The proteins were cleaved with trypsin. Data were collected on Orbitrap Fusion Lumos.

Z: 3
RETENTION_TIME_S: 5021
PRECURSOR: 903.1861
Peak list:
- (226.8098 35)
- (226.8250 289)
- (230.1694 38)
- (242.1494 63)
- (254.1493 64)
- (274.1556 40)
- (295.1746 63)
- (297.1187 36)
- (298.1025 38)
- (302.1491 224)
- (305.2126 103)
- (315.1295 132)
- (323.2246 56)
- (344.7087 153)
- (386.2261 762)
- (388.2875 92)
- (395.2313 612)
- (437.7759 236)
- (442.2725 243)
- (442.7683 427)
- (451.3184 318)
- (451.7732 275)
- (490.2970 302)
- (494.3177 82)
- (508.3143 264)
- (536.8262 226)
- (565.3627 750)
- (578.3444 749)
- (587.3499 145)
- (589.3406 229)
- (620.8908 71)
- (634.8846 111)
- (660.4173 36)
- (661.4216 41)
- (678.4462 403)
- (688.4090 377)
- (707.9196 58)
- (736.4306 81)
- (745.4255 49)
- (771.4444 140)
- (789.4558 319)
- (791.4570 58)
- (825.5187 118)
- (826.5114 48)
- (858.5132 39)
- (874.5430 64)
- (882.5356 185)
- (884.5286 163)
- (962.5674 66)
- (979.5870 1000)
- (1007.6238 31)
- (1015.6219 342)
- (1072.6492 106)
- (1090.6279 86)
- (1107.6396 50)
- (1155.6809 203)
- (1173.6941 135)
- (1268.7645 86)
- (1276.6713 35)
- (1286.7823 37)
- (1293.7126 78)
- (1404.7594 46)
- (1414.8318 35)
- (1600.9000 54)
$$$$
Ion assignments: 451.3184 [y1+ +K[+304.2071]]; 565.3627 [y2+ +N]; 678.4462 [y3+ +I]; 825.5187 [y4+ +F]; 882.5356 [y5+ +G]; 979.5870 [y6+ +P]; 490.2970 [y6++]; 1107.6396 [y7+ +Q]; 1293.7126 [y9+ +GE]; 442.2725 [b1+ +[+304.2071]-H]; 589.3406 [b2+ +F]; 295.1746 [b2++]; 688.4090 [b3+ +V]; 344.7087 [b3++]; 789.4558 [b4+ +T]; 395.2313 [b4++]; 451.7732 [b5++ +I]; 1015.6219 [b6+ +L]; 508.3143 [b6++]; 1072.6492 [b7+ +G]; 536.8262 [b7++]; 1173.6941 [b8+ +T]; 587.3499 [b8++]; 1286.7823 [b9+ +I]; 1414.8318 [b10+ +Q]; 707.9196 [b10++]; 736.4306 [b11++ +G]; 1600.9000 [b12+ +E]; 661.4216 [y3-NH3+]; 962.5674 [y6-NH3+]; 1090.6279 [y7-NH3+]; 771.4444 [b4-H2O+]; 386.2261 [b4-H2O++]; 884.5286 [b5-H2O+]; 442.7683 [b5-H2O++]; 1155.6809 [b8-H2O+]; 578.3444 [b8-H2O++]; 1268.7645 [b9-H2O+]; 634.8846 [b9-H2O++]; 660.4173 [a3+]; 242.1494 [IQ internal]; 297.1187 [QGE-H2O internal]; 302.1491 [PGF internal]; 315.1295 [QGE internal]; 305.2126 [tag ion]
Assignment: [+304.2071]-HFVTILGTIQGEQPGFINK[+304.2071], probability 99%
Modifications: a TMTpro tag on the N-terminus and a TMTpro tag on K19
Molecular formula: C113[13C]14H201N27[15N]4O33
Monoisotopic mass: 2706.5354 Da
Precursor error: +0.4 ppm
Backbone bonds with an ion: 18 of 18
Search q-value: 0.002
Precursor neutral mass: 2706.536 Da
Cleavage: one end was not made by the enzyme
Residues whose order the peaks leave open: none